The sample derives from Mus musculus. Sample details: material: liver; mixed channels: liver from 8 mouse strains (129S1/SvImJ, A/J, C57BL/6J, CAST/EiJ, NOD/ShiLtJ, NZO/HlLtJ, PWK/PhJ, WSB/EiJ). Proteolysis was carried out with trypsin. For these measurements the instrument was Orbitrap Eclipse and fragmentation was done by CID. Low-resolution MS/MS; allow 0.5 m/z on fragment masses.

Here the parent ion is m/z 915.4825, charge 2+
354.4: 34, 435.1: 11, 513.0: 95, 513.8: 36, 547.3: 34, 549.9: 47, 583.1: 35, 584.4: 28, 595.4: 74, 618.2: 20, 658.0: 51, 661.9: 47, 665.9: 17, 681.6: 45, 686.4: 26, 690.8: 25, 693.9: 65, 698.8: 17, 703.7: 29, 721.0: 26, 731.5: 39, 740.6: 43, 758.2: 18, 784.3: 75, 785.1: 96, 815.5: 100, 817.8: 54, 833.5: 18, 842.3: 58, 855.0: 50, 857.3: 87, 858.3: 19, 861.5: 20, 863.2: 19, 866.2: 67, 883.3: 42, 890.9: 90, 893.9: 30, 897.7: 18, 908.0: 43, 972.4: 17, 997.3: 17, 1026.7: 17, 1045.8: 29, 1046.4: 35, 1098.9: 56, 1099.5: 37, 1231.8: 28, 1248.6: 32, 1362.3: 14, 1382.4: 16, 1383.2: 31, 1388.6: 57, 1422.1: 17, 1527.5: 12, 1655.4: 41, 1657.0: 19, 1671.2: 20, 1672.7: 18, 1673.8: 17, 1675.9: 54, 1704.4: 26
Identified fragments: 513.0 b(2), 513.8 b(2) M+1, 584.4 b(3), 686.4 y(7), 731.5 b(4), 785.1 y(8), 842.3 b(5)-NH3, 1099.5 y(11), 1388.6 y(14)
Best match: (tmtpro)-HAAFQADVSQGPAAR (99%)
PTMs: a TMTpro tag on the N-terminus
Molecular formula: C73[13C]7H125N23[15N]2O24
Monoisotopic mass: 1828.9505 Da
Explained intensity: 20%
Bond coverage: 6 of 14
Protein's organism: Mus musculus
Order not shown by the fragments: Q5-D7, S9-R15